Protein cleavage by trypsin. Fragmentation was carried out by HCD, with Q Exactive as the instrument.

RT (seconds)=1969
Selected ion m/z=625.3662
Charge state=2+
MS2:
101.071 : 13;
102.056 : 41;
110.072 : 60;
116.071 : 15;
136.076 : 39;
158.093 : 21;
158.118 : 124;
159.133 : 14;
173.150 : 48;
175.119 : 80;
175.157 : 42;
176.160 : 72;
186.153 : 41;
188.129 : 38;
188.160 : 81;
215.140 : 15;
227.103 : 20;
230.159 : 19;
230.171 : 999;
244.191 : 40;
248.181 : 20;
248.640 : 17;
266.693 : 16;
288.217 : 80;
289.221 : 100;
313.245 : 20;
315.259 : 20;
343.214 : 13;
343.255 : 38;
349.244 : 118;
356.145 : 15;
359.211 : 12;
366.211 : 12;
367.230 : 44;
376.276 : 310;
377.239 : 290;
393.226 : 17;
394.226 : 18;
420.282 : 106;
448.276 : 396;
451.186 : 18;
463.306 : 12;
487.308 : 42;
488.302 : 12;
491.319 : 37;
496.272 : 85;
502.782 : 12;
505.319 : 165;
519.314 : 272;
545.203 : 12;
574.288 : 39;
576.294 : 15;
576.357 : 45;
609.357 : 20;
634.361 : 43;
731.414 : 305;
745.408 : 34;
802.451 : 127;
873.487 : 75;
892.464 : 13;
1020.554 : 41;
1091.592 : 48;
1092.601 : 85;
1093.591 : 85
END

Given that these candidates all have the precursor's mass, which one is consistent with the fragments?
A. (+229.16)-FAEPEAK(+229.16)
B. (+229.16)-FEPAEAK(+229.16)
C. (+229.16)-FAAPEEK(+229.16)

Answer: C
Series b and y, matched ions: 6 for A, 4 for B and 11 for C.

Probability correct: 99%
Annotated peaks:
* 376.276 = y1
* 505.319 = y2
* 634.361 = y3
* 731.414 = y4
* 366.211 = y4²⁺
* 802.451 = y5
* 873.487 = y6
* 377.239 = b1
* 448.276 = b2
* 519.314 = b3
* 745.408 = b5
* 487.308 = y2-H2O
* 349.244 = a1
* 420.282 = a2
* 491.319 = a3
* 227.103 = PE internal
* 356.145 = PEE internal
* 102.056 = immonium E
* 230.171 = whole tag